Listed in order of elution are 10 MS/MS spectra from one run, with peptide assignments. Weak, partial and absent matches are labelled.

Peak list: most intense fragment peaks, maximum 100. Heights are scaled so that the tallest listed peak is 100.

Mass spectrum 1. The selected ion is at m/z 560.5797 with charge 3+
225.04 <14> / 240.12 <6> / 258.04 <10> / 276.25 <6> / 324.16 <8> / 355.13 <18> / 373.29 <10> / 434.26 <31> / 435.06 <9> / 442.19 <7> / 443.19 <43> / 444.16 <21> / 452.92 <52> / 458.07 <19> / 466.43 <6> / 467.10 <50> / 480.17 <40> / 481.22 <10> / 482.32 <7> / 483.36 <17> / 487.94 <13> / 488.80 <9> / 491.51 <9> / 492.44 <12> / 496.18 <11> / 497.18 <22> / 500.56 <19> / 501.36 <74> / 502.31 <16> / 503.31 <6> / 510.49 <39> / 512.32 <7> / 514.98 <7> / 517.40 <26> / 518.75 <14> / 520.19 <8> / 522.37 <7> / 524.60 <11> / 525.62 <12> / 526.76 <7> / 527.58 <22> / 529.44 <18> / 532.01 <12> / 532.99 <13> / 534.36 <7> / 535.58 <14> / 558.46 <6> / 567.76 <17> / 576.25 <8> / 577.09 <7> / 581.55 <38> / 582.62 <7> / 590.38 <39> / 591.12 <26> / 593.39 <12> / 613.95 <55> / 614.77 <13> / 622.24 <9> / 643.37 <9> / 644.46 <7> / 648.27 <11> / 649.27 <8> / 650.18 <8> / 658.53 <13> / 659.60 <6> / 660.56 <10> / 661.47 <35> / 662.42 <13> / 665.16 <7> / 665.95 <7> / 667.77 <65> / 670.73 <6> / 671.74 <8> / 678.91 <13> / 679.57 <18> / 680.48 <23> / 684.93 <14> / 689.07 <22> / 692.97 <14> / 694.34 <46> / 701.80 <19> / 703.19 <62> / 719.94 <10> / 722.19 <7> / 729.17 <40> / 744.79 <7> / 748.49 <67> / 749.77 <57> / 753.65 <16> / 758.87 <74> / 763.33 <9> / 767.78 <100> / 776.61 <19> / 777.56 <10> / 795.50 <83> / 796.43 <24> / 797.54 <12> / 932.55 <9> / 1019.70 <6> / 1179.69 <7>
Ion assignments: [(276.25, "y2+"), (501.36, "y5+"), (661.47, "y6+"), (748.49, "y7+"), (443.19, "y8++"), (593.39, "b4+"), (680.48, "b5+"), (795.50, "b6+"), (932.55, "b7+"), (467.10, "b7++"), (1019.70, "b8+"), (510.49, "b8++"), (1179.69, "b9+"), (590.38, "b9++"), (667.77, "b11++"), (703.19, "b12++"), (767.78, "b13++"), (483.36, "y5-H2O+"), (581.55, "b9-H2O++"), (658.53, "b11-H2O++"), (502.31, "y5+ 13C"), (796.43, "b6+ 13C")]
What it could be:
  RYC[Carbamidomethyl]LSDHSC[Carbamidomethyl]PGAEK | 0.99
Species: Gallus gallus
Order taken from the database: R1-L4, P10-G11

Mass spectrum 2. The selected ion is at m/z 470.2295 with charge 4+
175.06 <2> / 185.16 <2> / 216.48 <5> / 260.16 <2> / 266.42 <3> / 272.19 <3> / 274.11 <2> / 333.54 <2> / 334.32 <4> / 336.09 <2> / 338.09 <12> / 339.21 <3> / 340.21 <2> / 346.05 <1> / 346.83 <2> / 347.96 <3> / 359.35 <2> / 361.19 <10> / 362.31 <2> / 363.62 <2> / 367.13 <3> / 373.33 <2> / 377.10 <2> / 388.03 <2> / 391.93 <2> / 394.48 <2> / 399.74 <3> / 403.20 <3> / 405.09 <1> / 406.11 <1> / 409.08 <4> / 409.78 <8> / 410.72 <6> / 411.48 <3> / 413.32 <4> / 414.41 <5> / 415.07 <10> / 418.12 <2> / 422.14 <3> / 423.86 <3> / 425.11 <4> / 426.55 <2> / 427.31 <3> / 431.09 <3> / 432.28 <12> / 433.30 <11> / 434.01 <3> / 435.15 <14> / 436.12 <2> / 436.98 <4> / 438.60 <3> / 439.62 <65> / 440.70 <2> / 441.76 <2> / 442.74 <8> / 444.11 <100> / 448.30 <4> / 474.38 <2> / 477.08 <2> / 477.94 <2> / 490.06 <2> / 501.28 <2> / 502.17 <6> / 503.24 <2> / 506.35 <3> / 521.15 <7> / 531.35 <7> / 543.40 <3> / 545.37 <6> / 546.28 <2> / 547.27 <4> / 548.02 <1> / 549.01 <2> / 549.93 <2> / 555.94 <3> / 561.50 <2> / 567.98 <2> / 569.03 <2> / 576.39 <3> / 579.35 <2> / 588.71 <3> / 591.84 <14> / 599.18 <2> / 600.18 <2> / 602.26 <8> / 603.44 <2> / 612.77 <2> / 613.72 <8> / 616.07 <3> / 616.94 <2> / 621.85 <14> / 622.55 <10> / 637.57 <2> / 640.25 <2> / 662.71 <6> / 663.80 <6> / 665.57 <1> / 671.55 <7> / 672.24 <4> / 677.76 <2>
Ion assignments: [(432.28, "y4+"), (444.11, "y8++"), (338.09, "b7++")]
What it could be:
  ETSSAAKSNDSPRDSVAR | 0.80
  another sequence or form | 0.20

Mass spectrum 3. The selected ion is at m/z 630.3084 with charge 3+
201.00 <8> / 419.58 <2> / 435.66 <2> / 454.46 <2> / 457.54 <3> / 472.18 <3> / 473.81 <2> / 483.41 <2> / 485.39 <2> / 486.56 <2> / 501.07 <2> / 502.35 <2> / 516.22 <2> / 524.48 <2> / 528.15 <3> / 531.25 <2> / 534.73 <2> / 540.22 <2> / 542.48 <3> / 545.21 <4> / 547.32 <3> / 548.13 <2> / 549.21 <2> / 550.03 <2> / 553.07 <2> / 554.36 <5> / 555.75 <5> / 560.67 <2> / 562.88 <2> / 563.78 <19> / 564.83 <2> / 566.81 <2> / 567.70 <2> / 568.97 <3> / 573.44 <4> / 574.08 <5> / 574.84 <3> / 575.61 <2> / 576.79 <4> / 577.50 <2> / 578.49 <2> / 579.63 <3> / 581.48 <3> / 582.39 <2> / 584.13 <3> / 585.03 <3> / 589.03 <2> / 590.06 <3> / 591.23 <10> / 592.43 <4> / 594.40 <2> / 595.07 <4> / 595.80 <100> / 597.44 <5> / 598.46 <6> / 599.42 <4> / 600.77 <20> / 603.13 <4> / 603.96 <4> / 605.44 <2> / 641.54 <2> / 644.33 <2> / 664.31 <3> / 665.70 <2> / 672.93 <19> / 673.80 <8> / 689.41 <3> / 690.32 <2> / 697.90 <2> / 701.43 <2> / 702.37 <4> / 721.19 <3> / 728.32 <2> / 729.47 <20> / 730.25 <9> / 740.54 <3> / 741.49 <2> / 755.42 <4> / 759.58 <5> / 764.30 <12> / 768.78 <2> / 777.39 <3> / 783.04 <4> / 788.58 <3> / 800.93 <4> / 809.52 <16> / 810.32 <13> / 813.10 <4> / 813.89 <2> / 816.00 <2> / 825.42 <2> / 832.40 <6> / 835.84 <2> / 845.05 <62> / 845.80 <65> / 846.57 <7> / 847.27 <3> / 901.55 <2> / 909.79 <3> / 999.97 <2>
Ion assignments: [(597.44, "y5+"), (755.42, "y7+"), (672.93, "y12++"), (729.47, "y13++"), (809.52, "y14++"), (845.05, "y15++"), (563.78, "y15+++"), (201.00, "b2+"), (545.21, "b5+"), (595.80, "b11++"), (600.77, "y16-H2O+++")]
What it could be:
  AEAC[Carbamidomethyl]IVVM[Oxidation]EDGTTHVLK | 0.99
Species: Gallus gallus
Order taken from the database: A1-E2, V6-D10, T13-K17

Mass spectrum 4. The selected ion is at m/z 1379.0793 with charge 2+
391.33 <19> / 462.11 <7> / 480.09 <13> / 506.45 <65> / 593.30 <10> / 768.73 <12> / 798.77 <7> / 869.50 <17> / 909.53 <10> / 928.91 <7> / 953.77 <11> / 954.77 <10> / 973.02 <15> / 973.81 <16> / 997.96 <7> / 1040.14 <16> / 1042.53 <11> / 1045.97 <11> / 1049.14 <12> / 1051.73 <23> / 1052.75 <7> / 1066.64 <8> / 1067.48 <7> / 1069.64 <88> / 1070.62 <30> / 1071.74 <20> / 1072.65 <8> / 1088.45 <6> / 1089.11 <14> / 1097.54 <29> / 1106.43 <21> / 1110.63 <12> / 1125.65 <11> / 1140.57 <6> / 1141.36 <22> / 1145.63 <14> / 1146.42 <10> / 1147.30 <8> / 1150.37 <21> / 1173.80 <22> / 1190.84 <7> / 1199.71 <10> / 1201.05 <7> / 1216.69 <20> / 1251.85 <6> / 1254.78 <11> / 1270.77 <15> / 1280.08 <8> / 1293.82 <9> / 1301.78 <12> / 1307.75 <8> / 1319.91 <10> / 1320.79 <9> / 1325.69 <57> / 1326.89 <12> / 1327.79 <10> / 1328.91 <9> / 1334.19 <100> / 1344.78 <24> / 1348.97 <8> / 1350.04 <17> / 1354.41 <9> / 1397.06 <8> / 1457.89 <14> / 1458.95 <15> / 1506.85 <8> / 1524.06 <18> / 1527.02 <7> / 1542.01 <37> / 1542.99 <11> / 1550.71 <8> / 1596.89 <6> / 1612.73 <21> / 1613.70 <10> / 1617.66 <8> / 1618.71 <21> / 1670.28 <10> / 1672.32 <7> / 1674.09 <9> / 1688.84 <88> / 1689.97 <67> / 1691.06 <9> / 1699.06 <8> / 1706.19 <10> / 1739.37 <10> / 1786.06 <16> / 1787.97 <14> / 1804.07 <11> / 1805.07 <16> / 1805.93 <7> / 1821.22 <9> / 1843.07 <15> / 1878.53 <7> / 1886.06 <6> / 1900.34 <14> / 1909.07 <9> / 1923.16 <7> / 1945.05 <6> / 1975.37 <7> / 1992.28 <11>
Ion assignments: [(391.33, "y3+"), (506.45, "y4+"), (768.73, "y6+"), (1088.45, "y8+"), (1145.63, "y9+"), (1216.69, "y10+"), (1344.78, "y11+"), (1457.89, "y12+"), (1617.66, "y13+"), (1688.84, "y14+"), (1804.07, "y15+"), (1106.43, "y19++"), (798.77, "b8+"), (1069.64, "b10+"), (1542.01, "b14+"), (1051.73, "b10-H2O+"), (1397.06, "b13-NH3+"), (1070.62, "b10+ 13C"), (1458.95, "y12+ 13C"), (1542.99, "b14+ 13C"), (1689.97, "y14+ 13C")]
What it could be:
  LSC[Carbamidomethyl]VSPPGRDAC[Carbamidomethyl]LQAGC[Carbamidomethyl]C[Carbamidomethyl]FDDTDR | 0.99
Species: Gallus gallus
Order taken from the database: L1-S5, P6-G8, F19-D20, T22-R24

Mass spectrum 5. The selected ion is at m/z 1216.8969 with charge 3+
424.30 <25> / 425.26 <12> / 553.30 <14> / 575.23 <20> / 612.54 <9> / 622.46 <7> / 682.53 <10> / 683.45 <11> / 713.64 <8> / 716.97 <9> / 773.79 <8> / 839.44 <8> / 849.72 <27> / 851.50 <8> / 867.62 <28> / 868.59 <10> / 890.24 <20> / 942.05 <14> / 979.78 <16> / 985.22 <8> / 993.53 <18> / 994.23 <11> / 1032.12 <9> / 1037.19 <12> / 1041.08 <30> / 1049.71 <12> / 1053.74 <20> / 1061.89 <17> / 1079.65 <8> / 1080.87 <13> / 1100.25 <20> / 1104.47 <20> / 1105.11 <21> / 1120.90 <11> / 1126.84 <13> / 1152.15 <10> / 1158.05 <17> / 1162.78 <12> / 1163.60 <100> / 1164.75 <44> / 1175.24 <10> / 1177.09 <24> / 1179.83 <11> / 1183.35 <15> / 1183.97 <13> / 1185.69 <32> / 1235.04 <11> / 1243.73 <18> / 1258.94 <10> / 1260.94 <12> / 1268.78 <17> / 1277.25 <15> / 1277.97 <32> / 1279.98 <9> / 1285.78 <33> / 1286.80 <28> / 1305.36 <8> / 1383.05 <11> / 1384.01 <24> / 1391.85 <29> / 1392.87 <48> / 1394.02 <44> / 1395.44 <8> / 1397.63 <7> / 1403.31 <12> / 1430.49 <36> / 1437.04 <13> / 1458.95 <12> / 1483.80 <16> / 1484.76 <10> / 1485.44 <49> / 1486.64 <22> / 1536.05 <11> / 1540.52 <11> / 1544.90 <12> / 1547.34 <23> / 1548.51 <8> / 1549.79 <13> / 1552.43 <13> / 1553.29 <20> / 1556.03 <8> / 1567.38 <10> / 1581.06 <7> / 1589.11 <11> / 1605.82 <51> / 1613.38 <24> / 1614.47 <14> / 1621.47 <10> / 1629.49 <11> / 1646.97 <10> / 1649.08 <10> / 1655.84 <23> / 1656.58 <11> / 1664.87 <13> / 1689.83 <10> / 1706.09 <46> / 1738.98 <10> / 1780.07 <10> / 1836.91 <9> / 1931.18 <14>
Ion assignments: [(424.30, "y3+"), (1163.60, "y10+"), (1664.87, "y14+"), (1100.25, "y18++"), (1285.78, "y21++"), (1605.82, "y27++"), (1706.09, "y29++"), (553.30, "b5+"), (682.53, "b6+"), (867.62, "b8+"), (1079.65, "b10+"), (1049.71, "b18++"), (1243.73, "b21++"), (1556.03, "b27++"), (1613.38, "b28++"), (1391.85, "y12+ or y23++"), (868.59, "b8+ 13C"), (1164.75, "y10+ 13C")]
What it could be:
  HTTVNENAPDQKDEYELLC[Carbamidomethyl]LDGSRQPVDNYK | 0.99
Order taken from the database: H1-T2, T3-V4, N7-A8, P9-D10, Q11-D13, E14-L17, C19-D21, G22-V27, N29-K31

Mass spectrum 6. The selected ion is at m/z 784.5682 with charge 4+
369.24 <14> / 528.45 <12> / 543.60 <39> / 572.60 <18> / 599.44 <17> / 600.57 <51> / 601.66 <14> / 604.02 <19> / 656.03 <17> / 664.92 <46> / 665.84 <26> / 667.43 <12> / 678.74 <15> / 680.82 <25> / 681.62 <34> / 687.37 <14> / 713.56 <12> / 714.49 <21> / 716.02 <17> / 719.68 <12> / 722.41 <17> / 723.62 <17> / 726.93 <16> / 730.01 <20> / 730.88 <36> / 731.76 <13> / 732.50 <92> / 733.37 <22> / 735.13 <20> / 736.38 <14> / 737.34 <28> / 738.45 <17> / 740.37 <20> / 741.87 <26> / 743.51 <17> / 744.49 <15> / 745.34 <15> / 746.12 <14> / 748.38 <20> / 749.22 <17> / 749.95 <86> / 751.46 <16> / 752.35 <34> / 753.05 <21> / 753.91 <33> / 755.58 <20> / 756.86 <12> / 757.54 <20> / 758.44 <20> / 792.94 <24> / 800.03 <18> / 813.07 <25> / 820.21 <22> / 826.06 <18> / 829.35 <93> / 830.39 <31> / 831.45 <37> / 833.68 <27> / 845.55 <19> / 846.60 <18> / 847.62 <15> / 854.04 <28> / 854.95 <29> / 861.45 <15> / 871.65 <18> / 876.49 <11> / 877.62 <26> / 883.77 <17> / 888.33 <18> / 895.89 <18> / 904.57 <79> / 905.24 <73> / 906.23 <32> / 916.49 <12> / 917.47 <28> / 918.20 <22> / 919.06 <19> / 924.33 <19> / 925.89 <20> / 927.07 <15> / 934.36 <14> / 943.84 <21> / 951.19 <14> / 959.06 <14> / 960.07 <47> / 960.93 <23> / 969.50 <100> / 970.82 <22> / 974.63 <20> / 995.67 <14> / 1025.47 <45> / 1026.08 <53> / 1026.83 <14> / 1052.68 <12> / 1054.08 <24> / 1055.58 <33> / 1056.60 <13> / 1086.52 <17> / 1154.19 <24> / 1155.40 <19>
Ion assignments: [(831.45, "y7+"), (1025.47, "y9+"), (854.04, "y15++"), (904.57, "y16++"), (1154.19, "y20++"), (829.35, "b6+"), (1086.52, "b8+"), (600.57, "b9++"), (664.92, "b10++"), (830.39, "b6+ 13C")]
What it could be:
  WHC[Carbamidomethyl]SEEPC[Carbamidomethyl]LETC[Carbamidomethyl]SVYGDGHYTTFDGK | 0.90
Species: Gallus gallus
Order taken from the database: W1-E6, P7-C8, C12-D17, G18-H19, Y20-K26

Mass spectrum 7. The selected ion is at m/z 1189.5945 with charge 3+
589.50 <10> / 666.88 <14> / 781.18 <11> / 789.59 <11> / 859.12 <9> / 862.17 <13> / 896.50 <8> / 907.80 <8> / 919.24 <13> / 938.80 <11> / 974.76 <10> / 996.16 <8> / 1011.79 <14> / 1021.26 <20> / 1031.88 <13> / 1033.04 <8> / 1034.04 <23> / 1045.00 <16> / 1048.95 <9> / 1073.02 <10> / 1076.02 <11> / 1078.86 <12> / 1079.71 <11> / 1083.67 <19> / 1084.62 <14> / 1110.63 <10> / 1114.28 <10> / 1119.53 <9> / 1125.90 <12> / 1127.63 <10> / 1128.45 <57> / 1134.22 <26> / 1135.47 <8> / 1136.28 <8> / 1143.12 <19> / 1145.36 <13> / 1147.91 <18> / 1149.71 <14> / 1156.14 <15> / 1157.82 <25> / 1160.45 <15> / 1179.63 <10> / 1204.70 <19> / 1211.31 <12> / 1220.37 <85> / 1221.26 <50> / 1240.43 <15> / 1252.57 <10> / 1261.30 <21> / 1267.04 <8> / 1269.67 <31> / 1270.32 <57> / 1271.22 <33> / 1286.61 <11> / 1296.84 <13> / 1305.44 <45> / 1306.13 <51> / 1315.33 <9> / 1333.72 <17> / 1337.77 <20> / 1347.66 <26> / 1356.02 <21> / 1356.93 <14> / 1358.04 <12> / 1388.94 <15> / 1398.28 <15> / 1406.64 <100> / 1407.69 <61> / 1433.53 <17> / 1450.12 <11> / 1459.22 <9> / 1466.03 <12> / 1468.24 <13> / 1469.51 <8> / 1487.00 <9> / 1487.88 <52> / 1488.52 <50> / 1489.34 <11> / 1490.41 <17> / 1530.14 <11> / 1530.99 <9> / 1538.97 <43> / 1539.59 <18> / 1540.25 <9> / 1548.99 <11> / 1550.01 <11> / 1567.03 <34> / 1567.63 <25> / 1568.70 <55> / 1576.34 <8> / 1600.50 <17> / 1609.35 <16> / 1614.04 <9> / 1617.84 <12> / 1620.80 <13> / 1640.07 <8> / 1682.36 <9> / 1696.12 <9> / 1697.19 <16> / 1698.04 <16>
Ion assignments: none
What it could be: none found

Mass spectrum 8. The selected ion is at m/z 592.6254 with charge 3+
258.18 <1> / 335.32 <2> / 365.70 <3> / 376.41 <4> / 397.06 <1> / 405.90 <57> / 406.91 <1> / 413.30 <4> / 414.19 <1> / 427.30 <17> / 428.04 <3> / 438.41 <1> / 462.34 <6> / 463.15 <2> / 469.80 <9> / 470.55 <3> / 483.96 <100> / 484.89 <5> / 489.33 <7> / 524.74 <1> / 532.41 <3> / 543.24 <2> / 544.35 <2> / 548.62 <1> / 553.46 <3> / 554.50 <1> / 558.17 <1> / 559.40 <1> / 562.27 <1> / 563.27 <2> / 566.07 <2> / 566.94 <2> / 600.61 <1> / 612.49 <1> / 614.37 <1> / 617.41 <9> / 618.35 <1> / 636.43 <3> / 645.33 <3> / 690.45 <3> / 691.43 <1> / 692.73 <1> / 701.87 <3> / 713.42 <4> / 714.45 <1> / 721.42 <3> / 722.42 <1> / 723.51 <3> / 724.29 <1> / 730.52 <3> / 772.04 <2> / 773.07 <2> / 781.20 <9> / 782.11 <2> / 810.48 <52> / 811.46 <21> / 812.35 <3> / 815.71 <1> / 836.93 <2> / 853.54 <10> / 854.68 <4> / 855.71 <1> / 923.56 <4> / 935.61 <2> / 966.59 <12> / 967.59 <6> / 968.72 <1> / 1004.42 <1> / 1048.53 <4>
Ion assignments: [(553.46, "y5+"), (713.42, "y6+"), (810.48, "y7+"), (405.90, "y7++"), (923.56, "y8+"), (462.34, "y8++"), (690.45, "b5+"), (853.54, "b6+"), (427.30, "b6++"), (966.59, "b7+"), (483.96, "b7++"), (532.41, "b8++"), (721.42, "b11++"), (554.50, "y5+ 13C"), (691.43, "b5+ 13C"), (714.45, "y6+ 13C"), (811.46, "y7+ 13C"), (854.68, "b6+ 13C"), (967.59, "b7+ 13C")]
What it could be:
  IRPC[Carbamidomethyl]YYLPC[Carbamidomethyl]FATSK | 0.99
Species: Gallus gallus
Order taken from the database: I1-Y5, F10-A11, T12-K14

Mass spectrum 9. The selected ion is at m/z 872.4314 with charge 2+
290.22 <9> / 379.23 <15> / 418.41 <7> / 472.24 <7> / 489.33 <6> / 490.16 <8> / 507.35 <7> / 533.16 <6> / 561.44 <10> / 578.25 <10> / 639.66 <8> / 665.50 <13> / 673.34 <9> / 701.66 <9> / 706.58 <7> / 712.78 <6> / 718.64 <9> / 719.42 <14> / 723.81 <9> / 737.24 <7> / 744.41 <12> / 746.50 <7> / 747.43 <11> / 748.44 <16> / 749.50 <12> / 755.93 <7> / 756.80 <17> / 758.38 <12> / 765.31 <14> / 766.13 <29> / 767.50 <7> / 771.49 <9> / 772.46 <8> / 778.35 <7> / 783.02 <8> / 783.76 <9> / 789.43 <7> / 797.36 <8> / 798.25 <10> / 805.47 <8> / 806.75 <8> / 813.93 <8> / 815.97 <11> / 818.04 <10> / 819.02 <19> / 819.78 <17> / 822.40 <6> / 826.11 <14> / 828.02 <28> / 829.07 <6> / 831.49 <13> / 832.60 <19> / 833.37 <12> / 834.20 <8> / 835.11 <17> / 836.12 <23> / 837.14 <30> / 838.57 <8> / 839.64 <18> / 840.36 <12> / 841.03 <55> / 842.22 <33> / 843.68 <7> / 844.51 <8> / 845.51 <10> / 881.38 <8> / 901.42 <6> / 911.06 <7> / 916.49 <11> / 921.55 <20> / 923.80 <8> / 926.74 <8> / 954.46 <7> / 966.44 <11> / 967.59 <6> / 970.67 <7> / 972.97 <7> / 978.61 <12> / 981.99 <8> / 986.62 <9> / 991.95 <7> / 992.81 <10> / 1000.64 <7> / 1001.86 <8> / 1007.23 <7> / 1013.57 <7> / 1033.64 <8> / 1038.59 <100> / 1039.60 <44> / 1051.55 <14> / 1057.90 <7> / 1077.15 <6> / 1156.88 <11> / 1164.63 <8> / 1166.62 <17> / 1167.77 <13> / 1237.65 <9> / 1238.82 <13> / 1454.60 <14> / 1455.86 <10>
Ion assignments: [(290.22, "y2+"), (665.50, "y5+"), (778.35, "y6+"), (1038.59, "y8+"), (1166.62, "y9+"), (1237.65, "y10+"), (379.23, "b3+"), (507.35, "b4+"), (578.25, "b5+"), (966.44, "b8+"), (1454.60, "b12+"), (489.33, "b4-H2O+"), (490.16, "b4-NH3+"), (967.59, "b8+ 13C"), (1039.60, "y8+ 13C"), (1167.77, "y9+ 13C")]
What it could be:
  C[Carbamidomethyl]FAQAKPYIFLDDR | 0.99
Species: Gallus gallus
Order taken from the database: C1-A3, P7-Y8, F10-D12, D13-R14

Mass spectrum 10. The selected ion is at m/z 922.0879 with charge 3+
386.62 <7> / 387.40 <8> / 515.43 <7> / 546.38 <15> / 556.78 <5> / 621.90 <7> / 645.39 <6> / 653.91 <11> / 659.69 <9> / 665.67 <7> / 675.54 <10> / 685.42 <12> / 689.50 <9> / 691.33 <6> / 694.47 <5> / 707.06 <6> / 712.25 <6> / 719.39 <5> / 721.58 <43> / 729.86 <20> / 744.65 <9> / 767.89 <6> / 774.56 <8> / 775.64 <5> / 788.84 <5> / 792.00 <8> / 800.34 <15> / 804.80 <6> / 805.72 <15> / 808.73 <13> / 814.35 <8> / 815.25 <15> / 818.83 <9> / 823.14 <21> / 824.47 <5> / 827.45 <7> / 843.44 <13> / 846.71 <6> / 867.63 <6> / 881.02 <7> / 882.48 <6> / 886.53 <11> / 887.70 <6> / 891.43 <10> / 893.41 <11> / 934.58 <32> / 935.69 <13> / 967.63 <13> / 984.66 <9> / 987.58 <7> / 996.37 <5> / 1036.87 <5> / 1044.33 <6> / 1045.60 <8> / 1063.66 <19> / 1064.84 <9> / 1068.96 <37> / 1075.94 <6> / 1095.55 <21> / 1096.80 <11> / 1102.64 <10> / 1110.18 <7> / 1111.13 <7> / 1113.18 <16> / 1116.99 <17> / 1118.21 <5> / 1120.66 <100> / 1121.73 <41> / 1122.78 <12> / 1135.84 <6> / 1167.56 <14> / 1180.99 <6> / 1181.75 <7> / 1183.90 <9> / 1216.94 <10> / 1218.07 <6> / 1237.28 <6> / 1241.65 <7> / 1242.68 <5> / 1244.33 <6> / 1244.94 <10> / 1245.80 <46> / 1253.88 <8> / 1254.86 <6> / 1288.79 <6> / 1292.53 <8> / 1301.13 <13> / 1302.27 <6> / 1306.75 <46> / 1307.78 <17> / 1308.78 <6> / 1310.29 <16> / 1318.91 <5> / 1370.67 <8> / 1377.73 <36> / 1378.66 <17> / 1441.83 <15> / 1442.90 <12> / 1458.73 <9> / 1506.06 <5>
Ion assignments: [(546.38, "y5+"), (774.56, "y7+"), (934.58, "y8+"), (1063.66, "y9+"), (1120.66, "y10+"), (1306.75, "y11+"), (653.91, "y11++"), (1377.73, "y12+"), (689.50, "y12++"), (1116.99, "y18++"), (1216.94, "y20++"), (1318.91, "y22++"), (984.66, "b8+"), (694.47, "b11++"), (1458.73, "b12+"), (729.86, "b12++"), (823.14, "b13++"), (1110.18, "b18++"), (1045.60, "y9-H2O+"), (1102.64, "y10-H2O+"), (1095.55, "b9-NH3+"), (1241.65, "b10-H2O+"), (1370.67, "b11-NH3+"), (775.64, "y7+ 13C"), (935.69, "y8+ 13C"), (1064.84, "y9+ 13C"), (1121.73, "y10+ 13C"), (1307.78, "y11+ 13C"), (1378.66, "y12+ 13C")]
What it could be:
  QFGAEC[Carbamidomethyl]KYQFQAWGEC[Carbamidomethyl]DLNTALK | 0.99
Species: Gallus gallus
Order taken from the database: F2-G3, A4-E5, C6-Y8, Q9-Q11, D17-L18, N19-K23

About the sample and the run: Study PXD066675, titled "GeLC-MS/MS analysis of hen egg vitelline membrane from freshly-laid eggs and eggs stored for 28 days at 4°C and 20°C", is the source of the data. Material from Gallus gallus was analysed. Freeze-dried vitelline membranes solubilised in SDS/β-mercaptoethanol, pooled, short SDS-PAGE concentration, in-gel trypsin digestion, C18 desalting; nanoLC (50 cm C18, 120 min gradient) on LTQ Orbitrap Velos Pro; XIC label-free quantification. The sample: strain: Lohmann Tradition laying hens; material: egg vitelline membrane; time: 28 days storage; treatment: storage at 20 °C. Protease: trypsin. The measurements were made on LTQ Orbitrap Velos. MS2 resolution: low (0.5 m/z tolerance).